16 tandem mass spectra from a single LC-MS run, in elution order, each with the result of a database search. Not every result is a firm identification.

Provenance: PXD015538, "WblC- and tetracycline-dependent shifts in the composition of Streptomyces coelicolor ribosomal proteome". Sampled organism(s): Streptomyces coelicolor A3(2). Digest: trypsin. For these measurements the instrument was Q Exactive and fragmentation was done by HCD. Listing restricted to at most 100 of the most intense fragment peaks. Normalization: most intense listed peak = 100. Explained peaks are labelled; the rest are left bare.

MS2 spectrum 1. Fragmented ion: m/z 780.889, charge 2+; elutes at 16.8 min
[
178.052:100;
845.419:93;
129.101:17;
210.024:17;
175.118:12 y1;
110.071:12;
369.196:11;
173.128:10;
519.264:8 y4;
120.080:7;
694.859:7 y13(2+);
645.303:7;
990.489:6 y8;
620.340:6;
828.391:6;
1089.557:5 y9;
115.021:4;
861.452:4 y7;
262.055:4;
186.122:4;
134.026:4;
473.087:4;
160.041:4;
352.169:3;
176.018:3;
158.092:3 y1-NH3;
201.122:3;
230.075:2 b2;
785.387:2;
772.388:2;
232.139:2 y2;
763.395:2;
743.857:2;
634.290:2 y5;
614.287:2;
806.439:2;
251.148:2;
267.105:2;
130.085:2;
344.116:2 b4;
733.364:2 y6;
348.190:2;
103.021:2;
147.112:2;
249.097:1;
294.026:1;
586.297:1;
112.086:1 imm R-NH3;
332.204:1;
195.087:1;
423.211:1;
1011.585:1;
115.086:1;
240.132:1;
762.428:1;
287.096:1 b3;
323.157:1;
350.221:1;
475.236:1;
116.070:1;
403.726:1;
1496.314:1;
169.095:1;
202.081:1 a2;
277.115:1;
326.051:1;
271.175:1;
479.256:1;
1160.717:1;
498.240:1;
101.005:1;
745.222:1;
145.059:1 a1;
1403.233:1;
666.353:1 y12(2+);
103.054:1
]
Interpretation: (cam)-DGGGKVEKVDTWGR
Chance of being right: 30%

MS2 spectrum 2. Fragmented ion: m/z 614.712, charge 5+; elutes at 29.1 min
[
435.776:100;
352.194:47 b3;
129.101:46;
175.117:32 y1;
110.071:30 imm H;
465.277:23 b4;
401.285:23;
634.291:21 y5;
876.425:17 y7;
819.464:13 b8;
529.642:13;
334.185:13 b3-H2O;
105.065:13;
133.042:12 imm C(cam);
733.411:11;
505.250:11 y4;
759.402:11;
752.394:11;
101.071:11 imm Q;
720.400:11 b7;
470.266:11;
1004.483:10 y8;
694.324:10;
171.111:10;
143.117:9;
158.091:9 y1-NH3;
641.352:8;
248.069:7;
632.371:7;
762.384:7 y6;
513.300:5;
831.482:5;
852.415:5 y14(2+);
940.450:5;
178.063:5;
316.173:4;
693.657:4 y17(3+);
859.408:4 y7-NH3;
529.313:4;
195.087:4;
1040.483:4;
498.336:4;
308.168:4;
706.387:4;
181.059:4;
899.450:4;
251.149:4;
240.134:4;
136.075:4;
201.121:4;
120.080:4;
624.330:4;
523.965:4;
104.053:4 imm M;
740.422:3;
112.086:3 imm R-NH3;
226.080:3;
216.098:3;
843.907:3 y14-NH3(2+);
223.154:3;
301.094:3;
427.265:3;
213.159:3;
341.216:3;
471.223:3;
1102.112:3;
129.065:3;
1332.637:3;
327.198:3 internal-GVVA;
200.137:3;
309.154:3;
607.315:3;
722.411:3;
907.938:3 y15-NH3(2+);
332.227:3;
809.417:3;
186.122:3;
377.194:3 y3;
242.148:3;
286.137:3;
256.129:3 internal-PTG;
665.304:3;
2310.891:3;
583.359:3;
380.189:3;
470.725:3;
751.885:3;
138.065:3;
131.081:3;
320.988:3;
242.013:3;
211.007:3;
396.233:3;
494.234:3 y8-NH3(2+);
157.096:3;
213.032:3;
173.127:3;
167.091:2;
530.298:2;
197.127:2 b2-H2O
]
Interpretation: ITHIPTGVVASC(cam)QNEKSQLQNKEQAMR at M+2
Chance of being right: 90%

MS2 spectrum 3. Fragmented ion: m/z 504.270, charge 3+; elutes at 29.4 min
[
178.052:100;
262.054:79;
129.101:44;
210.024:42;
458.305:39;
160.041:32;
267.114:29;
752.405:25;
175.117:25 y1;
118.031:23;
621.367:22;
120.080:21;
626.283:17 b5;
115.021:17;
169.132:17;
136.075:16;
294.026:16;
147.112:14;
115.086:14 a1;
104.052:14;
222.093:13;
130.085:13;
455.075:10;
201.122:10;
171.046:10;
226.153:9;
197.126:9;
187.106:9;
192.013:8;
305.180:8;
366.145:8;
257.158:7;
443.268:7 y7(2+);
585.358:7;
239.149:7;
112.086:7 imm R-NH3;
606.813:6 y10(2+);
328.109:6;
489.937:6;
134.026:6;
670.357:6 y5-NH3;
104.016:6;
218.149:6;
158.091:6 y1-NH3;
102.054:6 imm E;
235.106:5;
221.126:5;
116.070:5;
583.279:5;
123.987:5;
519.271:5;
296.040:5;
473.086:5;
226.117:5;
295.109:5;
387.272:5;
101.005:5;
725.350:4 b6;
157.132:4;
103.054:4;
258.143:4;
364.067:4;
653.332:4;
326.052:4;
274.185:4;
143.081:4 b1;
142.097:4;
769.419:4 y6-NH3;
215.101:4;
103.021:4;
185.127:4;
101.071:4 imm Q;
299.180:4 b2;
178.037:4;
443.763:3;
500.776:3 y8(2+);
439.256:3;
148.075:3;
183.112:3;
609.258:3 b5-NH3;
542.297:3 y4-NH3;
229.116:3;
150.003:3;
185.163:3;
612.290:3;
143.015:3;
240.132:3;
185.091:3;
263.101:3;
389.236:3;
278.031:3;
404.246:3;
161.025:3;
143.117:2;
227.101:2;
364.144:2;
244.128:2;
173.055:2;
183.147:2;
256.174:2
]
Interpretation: (carb)-VRPDDVVQVRER
Chance of being right: 30%

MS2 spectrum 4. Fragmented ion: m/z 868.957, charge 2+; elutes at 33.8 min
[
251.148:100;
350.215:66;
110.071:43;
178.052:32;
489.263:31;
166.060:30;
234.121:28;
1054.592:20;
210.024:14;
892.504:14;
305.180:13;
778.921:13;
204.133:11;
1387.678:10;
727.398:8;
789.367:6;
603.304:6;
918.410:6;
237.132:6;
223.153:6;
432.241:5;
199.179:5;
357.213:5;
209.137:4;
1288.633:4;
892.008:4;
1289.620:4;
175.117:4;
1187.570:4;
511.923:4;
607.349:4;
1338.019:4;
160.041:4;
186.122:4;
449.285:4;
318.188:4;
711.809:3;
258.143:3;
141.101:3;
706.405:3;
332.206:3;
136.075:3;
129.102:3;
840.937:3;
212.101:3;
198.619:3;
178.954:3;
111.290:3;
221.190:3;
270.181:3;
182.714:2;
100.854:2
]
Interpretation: no peptide assigned

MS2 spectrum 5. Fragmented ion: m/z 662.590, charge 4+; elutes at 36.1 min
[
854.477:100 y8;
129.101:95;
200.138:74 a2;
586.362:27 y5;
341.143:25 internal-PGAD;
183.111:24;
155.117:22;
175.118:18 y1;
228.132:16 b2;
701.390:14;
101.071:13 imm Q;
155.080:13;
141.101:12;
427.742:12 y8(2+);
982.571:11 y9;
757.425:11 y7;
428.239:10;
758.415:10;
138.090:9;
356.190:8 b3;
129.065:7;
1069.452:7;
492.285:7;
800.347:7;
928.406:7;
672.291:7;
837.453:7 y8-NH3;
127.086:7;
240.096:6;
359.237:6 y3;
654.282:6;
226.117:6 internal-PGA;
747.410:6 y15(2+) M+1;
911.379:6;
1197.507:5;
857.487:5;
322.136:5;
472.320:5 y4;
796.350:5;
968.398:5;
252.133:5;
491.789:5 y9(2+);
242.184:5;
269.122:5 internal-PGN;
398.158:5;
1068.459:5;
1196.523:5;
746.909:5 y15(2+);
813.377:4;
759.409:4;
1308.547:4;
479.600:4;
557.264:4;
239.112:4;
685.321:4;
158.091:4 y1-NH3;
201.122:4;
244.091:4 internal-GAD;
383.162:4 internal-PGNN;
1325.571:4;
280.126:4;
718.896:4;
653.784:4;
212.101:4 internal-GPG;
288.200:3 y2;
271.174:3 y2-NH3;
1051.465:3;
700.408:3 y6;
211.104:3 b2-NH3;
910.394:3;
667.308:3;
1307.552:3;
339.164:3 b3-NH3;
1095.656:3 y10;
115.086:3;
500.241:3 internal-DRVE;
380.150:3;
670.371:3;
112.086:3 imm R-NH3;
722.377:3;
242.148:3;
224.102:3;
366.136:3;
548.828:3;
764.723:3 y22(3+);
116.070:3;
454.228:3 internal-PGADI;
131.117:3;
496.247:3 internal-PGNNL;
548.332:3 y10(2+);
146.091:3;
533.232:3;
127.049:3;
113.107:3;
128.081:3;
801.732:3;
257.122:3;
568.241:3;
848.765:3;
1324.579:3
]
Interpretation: NLQQGDRVEN(deam)GPGADIKPGNNLALR
Chance of being right: 45%
Close rivals: NLQQ(deam)GDRVENGPGADIKPGNNLALR (prob. 20%); NLQQGDR(cit)VENGPGADIKPGNNLALR (prob. 20%)

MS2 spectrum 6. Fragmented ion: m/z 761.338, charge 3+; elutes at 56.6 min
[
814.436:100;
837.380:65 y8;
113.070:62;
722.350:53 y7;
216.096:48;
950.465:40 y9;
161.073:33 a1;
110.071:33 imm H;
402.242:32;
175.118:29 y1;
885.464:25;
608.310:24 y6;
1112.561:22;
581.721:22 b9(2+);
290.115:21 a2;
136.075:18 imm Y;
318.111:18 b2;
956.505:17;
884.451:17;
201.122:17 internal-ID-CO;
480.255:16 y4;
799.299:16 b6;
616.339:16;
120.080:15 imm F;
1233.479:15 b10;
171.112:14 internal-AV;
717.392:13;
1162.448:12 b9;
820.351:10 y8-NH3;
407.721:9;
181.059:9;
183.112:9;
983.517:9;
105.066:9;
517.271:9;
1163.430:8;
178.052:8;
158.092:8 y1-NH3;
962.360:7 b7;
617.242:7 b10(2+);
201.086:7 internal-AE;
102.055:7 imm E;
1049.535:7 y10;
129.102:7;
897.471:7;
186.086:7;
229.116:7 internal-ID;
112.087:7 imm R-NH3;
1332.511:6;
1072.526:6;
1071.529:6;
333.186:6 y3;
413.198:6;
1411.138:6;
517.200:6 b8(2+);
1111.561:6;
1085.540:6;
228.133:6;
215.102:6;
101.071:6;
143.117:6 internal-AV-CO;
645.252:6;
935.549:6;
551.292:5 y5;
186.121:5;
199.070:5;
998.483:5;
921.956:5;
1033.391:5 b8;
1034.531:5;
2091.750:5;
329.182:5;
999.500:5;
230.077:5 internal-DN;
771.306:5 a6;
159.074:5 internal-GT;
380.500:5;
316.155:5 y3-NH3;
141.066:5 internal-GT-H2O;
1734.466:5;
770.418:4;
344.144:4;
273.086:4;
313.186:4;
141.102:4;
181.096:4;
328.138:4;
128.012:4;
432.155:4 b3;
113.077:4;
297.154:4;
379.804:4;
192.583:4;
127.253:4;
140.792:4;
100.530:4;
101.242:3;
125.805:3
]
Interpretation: (cam)-MENETHYAEAVIDNGAFGTR
Chance of being right: 55%
Close rivals: ME(cam)NETHYAEAVIDNGAFGTR (prob. 10%); M(cam)ENETHYAEAVIDNGAFGTR (prob. 10%)

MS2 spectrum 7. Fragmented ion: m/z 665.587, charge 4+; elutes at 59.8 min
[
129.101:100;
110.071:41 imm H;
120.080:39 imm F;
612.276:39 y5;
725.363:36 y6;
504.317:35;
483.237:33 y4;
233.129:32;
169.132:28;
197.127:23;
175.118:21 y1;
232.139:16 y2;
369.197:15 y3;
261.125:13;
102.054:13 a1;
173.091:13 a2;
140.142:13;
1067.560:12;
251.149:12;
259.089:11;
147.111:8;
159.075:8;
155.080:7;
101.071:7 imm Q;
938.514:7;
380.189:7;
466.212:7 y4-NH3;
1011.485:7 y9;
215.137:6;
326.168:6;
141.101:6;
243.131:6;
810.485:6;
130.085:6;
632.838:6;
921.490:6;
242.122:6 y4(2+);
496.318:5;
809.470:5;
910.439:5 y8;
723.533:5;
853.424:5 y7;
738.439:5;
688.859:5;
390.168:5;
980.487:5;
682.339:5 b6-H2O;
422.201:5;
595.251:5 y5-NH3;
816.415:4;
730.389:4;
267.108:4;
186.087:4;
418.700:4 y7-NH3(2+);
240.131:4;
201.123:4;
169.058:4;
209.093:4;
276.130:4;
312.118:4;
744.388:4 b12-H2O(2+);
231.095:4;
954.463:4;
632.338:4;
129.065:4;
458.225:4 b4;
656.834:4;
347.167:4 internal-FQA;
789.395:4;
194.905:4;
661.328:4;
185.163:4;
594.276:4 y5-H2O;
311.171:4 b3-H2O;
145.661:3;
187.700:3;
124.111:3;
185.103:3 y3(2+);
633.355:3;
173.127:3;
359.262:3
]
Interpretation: EAKEELFNLRFQAATGQLENHGR at M+1
Chance of being right: 50%
Close rivals: EAKEELFN(deam)LRFQAATGQLENHGR (prob. 25%); EAKEELFNLRFQ(deam)AATGQLENHGR (prob. 10%)

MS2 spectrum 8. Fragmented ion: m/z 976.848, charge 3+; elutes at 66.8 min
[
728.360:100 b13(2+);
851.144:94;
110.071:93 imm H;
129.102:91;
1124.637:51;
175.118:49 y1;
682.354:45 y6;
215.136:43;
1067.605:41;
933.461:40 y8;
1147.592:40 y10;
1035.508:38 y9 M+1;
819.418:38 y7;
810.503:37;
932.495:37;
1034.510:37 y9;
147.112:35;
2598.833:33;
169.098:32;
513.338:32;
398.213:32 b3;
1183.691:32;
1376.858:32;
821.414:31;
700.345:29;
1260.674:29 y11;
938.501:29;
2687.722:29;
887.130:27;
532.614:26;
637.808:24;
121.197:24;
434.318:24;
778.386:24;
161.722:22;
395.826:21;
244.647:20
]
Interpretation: LFHVGRLDTETEGVILLTNHGELAHR at M+1
Chance of being right: 90%

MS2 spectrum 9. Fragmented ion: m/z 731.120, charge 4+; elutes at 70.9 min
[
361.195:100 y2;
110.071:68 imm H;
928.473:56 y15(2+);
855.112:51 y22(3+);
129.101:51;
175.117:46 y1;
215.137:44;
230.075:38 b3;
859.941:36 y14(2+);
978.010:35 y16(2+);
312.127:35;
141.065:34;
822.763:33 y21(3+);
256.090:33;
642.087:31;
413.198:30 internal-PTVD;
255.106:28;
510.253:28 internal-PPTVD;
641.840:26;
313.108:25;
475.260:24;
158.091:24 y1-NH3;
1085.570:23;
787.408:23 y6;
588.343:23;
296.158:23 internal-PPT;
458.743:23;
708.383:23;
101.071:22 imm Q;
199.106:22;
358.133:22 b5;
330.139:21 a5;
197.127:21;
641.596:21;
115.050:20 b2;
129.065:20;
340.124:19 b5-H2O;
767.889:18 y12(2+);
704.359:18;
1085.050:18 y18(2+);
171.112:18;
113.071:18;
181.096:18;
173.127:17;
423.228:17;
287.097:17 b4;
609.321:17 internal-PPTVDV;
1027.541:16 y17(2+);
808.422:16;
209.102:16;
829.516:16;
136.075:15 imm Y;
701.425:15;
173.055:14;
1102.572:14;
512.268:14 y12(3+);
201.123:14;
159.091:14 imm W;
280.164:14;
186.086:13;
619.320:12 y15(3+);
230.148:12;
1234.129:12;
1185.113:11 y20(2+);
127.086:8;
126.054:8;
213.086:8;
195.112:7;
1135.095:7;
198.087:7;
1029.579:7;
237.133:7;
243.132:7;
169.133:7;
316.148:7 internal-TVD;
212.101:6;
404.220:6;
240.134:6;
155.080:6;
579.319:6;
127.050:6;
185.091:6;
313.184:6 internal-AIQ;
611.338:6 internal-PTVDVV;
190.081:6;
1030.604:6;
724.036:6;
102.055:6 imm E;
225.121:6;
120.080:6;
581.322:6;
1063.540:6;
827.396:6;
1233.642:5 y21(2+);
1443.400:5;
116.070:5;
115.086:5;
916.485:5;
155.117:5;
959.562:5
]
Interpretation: GGDGAPPTVDVVHAIQYQTARPVTEWR at M+1
Chance of being right: 99%

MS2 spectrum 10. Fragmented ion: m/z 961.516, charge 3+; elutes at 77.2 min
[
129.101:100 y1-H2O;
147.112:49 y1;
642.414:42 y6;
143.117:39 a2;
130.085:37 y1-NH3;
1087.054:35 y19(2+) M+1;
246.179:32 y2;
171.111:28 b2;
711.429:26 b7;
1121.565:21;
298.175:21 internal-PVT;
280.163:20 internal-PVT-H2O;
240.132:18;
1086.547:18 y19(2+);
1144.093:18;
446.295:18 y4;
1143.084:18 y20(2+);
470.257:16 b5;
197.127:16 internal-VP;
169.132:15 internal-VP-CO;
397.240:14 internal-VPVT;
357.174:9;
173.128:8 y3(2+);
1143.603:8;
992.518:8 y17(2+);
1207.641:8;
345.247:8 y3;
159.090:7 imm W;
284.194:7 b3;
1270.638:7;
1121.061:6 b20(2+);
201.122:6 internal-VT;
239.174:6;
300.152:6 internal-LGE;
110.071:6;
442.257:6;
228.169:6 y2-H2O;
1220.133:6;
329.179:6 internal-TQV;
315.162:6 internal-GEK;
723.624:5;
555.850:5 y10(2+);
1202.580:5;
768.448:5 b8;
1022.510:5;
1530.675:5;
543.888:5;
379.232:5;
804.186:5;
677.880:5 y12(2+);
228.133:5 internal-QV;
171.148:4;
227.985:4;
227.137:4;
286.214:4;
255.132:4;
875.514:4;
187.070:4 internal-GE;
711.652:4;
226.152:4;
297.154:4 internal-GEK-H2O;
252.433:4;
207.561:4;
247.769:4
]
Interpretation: GILGEKLGMTQVWDEN(deam)NRVVPVTVVK
Chance of being right: 75%
Close rivals: GILGEKLGMTQVWDENN(deam)RVVPVTVVK (prob. 15%); GILGEKLGMTQ(deam)VWDENNRVVPVTVVK (prob. 5%)

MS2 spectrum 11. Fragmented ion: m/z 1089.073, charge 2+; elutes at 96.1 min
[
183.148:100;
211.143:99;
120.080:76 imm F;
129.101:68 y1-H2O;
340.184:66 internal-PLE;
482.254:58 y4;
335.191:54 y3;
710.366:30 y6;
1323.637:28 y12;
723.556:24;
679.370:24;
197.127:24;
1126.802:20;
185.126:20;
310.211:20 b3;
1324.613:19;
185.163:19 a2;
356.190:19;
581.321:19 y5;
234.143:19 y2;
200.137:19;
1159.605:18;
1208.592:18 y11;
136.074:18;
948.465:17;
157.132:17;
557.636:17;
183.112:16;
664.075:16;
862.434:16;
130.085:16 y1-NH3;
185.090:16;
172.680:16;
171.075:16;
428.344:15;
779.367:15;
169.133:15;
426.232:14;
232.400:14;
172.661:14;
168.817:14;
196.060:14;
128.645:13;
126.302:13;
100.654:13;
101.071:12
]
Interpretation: LVPLESTLDNGDLVEVFTSK at M+1
Chance of being right: 90%

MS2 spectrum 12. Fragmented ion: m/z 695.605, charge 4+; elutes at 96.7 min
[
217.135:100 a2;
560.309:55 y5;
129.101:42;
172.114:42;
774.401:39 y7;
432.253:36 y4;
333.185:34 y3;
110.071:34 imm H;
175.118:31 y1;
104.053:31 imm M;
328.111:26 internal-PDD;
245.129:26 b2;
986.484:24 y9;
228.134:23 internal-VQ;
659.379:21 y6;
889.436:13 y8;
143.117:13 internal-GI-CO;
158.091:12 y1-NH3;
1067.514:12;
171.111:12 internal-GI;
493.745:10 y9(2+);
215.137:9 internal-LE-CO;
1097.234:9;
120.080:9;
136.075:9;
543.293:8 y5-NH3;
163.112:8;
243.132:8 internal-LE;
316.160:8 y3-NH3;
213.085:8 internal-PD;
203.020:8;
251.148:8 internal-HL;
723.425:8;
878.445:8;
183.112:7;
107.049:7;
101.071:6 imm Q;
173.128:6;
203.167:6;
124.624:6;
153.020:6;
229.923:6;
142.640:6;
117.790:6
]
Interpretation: MLEEALEHLVKGIVDNPDDVQVASR at M+2
Chance of being right: 75%
Close rivals: MLEEALEHLVKGIVDN(deam)PDDVQVASR at M+1 (prob. 15%)

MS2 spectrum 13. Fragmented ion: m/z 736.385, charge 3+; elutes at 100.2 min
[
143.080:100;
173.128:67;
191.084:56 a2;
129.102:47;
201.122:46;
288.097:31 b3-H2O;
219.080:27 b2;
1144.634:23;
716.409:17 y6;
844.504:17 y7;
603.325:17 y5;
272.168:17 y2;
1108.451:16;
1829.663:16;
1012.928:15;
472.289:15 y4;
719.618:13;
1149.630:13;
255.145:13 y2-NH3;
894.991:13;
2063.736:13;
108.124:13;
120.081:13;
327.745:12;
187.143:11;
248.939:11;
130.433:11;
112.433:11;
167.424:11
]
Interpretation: SMSLDTVTLDDALKLMSLPR at M+1
Chance of being right: 90%

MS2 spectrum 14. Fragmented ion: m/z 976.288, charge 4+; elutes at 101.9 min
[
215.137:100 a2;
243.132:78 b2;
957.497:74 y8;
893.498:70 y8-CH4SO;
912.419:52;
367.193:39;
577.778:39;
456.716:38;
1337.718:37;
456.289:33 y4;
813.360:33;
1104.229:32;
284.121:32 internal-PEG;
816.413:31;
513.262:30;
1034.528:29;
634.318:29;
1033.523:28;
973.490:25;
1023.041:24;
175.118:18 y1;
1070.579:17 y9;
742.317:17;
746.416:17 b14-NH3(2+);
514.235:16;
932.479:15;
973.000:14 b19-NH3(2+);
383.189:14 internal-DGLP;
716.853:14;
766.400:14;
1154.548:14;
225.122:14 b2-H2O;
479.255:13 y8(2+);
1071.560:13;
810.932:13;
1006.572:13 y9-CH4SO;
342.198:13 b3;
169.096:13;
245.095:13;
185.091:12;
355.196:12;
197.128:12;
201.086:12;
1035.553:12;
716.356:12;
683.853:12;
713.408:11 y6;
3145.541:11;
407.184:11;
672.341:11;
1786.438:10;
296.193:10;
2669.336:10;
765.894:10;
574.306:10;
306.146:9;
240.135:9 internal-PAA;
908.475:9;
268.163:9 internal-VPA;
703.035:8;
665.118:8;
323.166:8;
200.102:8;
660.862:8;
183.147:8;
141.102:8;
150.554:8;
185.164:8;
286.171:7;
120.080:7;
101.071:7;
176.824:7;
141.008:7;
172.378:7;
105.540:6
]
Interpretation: ELVPAATVELTLRDGLPEGVPSVTLATVLPM(ox)AWPALR at M+3
Chance of being right: 60%

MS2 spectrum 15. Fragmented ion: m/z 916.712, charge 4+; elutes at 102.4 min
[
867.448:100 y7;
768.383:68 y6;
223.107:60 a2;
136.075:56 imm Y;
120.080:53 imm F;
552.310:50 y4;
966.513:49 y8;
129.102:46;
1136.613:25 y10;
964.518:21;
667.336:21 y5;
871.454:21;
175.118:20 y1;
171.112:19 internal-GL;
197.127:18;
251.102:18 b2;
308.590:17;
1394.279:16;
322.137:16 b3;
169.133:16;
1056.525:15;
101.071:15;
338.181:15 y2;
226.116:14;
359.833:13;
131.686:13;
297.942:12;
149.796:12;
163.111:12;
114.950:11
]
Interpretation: SYAYENGGLPTNERLEFLGDSVLGLVVTDTLYR at M+2
Chance of being right: 80%
Close rivals: SYAYEN(deam)GGLPTNERLEFLGDSVLGLVVTDTLYR at M+1 (prob. 10%)

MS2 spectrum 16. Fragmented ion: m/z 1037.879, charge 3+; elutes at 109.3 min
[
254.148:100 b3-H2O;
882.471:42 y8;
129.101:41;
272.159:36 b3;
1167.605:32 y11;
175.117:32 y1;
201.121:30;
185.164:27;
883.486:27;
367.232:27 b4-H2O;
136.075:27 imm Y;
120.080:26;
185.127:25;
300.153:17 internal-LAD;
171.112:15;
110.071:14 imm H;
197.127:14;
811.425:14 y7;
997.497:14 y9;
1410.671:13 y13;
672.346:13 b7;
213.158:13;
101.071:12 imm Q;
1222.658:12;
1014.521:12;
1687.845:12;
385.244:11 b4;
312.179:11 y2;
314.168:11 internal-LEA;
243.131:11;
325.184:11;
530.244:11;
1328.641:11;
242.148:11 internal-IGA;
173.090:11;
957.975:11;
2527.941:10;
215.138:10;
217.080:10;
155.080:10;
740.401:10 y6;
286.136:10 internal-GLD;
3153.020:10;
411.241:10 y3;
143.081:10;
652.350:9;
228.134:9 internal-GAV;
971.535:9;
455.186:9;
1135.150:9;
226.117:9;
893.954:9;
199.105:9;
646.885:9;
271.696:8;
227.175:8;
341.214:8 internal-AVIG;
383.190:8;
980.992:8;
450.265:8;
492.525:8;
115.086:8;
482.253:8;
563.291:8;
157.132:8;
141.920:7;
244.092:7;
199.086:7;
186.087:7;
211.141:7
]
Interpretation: ASILADTLEAVIGAVYLDQGLDAASELVHR at M+1
Chance of being right: 75%
Close rivals: ASILADTLEAVIGAVYLDQ(deam)GLDAASELVHR (prob. 15%)